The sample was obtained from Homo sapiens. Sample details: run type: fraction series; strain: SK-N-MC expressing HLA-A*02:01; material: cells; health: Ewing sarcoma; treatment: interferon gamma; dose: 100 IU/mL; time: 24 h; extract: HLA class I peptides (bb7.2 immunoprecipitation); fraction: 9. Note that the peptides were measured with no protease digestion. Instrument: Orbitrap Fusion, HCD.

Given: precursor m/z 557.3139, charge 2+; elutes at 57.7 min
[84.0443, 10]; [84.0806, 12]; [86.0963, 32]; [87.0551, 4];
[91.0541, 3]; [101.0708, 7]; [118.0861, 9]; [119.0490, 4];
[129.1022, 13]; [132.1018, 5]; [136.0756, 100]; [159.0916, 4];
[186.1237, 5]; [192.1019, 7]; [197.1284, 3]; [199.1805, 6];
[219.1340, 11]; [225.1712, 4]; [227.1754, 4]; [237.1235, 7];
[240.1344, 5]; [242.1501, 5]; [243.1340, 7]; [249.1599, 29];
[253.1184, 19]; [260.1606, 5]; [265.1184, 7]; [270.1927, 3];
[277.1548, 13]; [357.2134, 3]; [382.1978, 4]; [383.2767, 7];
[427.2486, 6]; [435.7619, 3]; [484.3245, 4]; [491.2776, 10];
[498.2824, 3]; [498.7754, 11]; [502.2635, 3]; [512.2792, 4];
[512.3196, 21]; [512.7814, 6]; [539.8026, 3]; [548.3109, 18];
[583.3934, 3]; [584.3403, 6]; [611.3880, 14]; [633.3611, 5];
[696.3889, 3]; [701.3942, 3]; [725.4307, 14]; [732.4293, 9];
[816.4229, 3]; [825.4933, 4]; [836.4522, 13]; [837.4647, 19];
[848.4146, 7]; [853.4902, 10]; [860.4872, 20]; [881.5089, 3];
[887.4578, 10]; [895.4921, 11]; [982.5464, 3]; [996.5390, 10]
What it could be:
1) YIEKVVYTV	confident
Modified residues: none | Molecular formula: C54H84N10O15 | Monoisotopic mass: 1112.6118 Da | Precursor mass error: +1.3 ppm | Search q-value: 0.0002 | Source protein: Laminin subunit beta-1 (LAMB1, P07942) | Position in protein: 1671-1679 | Taxon: Homo sapiens | Measured neutral mass: 1112.613 Da
Matched peaks:
imm(E-H2O) 84.0443
imm(K-NH3) 84.0806
imm(L/I) 86.0963
y1 118.0861
imm(Y) 136.0756
y2 219.1340
internal-YT-CO 237.1235
internal-IE 243.1340
a2 249.1599
internal-YT 265.1184
b2 277.1548
internal-EKV 357.2134
y3 382.1978
b8 2+ 498.7754
precursor-H2O 2+ 548.3109
b5 633.3611
b6 732.4293
y7 837.4647
b7 895.4921
b8 996.5390